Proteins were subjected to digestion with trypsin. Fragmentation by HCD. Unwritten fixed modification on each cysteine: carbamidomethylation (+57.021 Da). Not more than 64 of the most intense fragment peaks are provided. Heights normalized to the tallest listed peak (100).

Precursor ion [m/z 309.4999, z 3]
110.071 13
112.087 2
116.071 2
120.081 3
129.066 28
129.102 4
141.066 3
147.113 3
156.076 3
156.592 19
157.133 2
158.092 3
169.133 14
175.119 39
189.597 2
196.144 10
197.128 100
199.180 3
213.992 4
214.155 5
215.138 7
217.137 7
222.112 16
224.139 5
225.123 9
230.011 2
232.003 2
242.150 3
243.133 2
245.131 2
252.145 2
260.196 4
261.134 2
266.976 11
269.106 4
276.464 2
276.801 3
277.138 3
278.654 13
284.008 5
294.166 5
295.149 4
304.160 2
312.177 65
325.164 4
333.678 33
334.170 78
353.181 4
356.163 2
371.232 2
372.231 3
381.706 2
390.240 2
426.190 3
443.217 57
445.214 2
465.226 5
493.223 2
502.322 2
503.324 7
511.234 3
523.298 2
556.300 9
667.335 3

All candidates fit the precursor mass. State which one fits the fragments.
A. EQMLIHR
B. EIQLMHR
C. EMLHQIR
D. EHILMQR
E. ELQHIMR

B
Matched b and y ions stand at 3 for A, 8 for B, 2 for C, 1 for D and 4 for E.

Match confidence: near certain, 99%
Marked peaks: 175.119 y1, 312.177 y2, 156.592 y2^2, 443.217 y3, 222.112 y3^2, 556.300 y4, 278.654 y4^2, 243.133 b2, 158.092 y1-17, 294.166 y2-18, 295.149 y2-17, 426.190 y3-17, 667.335 y5-17, 334.170 y5-17^2, 225.123 b2-18, 353.181 b3-18, 215.138 a2, 214.155 IQ-28 internal, 217.137 LM-28 internal, 242.150 IQ internal, 245.131 LM internal, 269.106 MH internal, 110.071 imm. H, 112.087 imm. R-17